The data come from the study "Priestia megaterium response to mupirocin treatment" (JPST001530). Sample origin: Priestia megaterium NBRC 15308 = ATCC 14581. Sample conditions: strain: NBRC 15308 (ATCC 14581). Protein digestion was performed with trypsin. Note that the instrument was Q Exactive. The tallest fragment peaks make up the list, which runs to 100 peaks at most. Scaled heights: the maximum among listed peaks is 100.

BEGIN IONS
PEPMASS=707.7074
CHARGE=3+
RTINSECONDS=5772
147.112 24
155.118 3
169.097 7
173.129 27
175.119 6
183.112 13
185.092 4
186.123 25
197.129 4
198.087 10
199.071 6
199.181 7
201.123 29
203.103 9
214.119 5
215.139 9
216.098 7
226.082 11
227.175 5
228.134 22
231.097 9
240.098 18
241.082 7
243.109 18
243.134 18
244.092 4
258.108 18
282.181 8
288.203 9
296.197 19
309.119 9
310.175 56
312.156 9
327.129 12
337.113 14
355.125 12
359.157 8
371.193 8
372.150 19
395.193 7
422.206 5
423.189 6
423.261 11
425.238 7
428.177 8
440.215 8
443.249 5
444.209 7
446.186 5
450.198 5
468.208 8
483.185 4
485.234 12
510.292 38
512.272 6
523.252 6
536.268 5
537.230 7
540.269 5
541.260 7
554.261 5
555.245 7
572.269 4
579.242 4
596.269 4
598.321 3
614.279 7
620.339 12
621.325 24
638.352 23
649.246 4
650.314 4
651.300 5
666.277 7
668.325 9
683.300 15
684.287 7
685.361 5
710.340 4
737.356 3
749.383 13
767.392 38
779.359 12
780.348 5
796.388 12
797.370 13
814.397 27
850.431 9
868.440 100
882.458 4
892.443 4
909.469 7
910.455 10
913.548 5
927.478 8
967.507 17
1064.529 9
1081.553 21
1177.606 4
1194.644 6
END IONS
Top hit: ISLENQELLNVTEQSLYK (99%)
Elemental formula: C93H153N23O33; Precursor error: +0.1 ppm; Share of listed intensity explained: 73%; Backbone bonds with an ion: 13 of 17; Protein's organism: Priestia megaterium; Order taken from the database: I1-S2, L3-E4, N5-E7
Identified fragments:
mz,ion
868.440,y7
310.175,y2
767.392,y6
510.292,y4
201.123,b2
173.129,a2
814.397,b7
186.123,int. NV-28
621.325,y5-17
147.112,y1
638.352,y5
228.134,int. LN
1081.553,y9
372.150,int. ENQ
296.197,b3-18
240.098,int. QE-18
243.109,int. NQ
243.134,int. LE
258.108,int. QE
967.507,y8
797.370,b7-17
749.383,y6-18
183.112,b2-18
485.234,int. LENQ
796.388,b7-18
620.339,y5-18
226.082,int. EN-18
423.261,y3
910.455,b8-17
198.087,int. QS-18
231.097,int. TE
203.103,int. TE-28
668.325,b6-17
850.431,y7-18
215.139,int. LE-28
1064.529,y9-17
371.193,int. QEL
927.478,b8
359.157,int. TEQ
199.181,int. LL-28
216.098,int. QS
444.209,int. SLEN
909.469,b8-18
425.238,b4-18
1194.644,y10
214.119,int. NV
443.249,b4
540.269,b5-17
227.175,int. LL
446.186,int. TEQS
244.092,int. EN
1177.606,y10-17